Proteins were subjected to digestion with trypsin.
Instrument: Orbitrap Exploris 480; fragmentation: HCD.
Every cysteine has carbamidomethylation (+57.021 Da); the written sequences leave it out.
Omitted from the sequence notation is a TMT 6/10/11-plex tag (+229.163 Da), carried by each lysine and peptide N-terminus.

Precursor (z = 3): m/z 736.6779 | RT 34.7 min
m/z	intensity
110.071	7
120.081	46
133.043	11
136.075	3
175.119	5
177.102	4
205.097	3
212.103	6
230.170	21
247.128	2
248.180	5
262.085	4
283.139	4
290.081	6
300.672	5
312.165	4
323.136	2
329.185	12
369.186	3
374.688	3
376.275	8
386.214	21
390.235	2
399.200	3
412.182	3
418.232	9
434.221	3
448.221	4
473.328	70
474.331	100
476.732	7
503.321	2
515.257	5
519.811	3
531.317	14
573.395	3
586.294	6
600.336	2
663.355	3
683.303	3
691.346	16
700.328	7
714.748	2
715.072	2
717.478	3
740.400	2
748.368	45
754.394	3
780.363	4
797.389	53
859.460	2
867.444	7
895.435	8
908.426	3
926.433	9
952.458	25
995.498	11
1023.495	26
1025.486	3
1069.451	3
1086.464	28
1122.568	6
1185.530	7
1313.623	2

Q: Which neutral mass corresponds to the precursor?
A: From (m/z − 1.00728) × 3 we get 2207.012 Da.

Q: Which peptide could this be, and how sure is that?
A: GMLCGFGAVCEPNAEGPGR (high)

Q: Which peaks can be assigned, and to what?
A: 120.081 is imm(F), 133.043 is imm(C(cam)), 175.119 is y1, 177.102 is int. GF-28, 205.097 is int. GF, 212.103 is int. PN, 230.170 is cleaved tag, 262.085 is int. CE-28, 283.139 is int. PNA, 290.081 is int. CE, 312.165 is y3-17, 369.186 is y4-17, 386.214 is y4, 390.235 is a2, 399.200 is y8^2+, 412.182 is int. EPNA, 418.232 is b2, 503.321 is a3, 515.257 is y5, 531.317 is b3, 586.294 is y6, 663.355 is a4, 691.346 is b4, 748.368 is b5, 780.363 is y8-17, 797.389 is y8, 867.444 is a6, 895.435 is b6, 908.426 is y9-18, 926.433 is y9, 952.458 is b7, 995.498 is a8, 1023.495 is b8, 1086.464 is y10, 1122.568 is b9, 1185.530 is y11

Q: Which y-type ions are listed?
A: y1, y4, y5, y6, y8, y9, y10 and y11.

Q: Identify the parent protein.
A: Agrin (AGRN, O00468), residues 174 to 192.

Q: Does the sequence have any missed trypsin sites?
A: No missed cleavages.

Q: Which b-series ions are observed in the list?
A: b2, b3, b4, b5, b6, b7, b8 and b9.